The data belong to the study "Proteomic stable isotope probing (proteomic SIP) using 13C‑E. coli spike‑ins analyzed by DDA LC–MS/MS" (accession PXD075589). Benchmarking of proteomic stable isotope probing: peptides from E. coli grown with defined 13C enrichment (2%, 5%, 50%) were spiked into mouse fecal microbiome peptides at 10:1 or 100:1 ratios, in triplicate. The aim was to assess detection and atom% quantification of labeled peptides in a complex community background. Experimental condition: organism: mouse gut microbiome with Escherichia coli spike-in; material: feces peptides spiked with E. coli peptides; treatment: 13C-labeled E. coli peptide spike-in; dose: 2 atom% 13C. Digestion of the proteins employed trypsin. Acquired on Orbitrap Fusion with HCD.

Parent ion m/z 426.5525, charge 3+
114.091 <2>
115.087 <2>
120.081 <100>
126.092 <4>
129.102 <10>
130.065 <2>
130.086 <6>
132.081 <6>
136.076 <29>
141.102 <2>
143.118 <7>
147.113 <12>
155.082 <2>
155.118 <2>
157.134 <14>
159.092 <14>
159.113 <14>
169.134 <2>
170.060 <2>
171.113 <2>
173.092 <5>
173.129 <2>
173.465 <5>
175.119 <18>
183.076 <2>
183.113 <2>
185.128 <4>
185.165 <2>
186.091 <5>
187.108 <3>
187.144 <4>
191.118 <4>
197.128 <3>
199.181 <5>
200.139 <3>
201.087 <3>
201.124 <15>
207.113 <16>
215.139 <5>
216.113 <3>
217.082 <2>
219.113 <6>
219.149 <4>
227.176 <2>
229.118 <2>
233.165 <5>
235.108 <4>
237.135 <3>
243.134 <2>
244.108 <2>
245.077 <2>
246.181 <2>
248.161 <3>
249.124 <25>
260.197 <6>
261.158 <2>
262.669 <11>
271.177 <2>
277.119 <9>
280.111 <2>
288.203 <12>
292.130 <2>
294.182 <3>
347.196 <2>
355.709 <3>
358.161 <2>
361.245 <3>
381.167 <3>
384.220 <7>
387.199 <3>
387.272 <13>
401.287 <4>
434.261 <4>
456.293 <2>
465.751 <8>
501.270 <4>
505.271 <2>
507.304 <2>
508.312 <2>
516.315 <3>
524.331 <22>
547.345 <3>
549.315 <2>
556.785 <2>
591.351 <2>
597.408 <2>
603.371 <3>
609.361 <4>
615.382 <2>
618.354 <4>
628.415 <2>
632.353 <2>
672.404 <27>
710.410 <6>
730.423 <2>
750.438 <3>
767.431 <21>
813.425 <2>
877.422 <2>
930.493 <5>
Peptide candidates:
1. FEAYGWHVIR [0.99]
Formula: C62H84N16O14
Calculated monoisotopic mass: 1276.6353 Da
Intensity explained: 56%
Bonds covered: 8 of 9
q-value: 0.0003
Order not fixed by the main ion series: F1-E2
Interpreted peaks:
imm. F	120.081
imm. Y	136.076
imm. W	159.092
internal EA-CO	173.092
y1	175.119
internal EA-H2O	183.076
internal EA	201.087
internal AY-CO	207.113
internal GW-CO	216.113
internal AY	235.108
internal HV	237.135
internal GW	244.108
a2	249.124
y4++	262.669
y2-NH3	271.177
b2	277.119
y2	288.203
internal AYG	292.130
y5-NH3++	347.196
y5++	355.709
internal GWH	381.167
y6++	384.220
y3	387.272
y7++	465.751
y8++	501.270
y4-NH3	507.304
y4	524.331
y9-H2O++	556.785
y5	710.410
y6	767.431
y7	930.493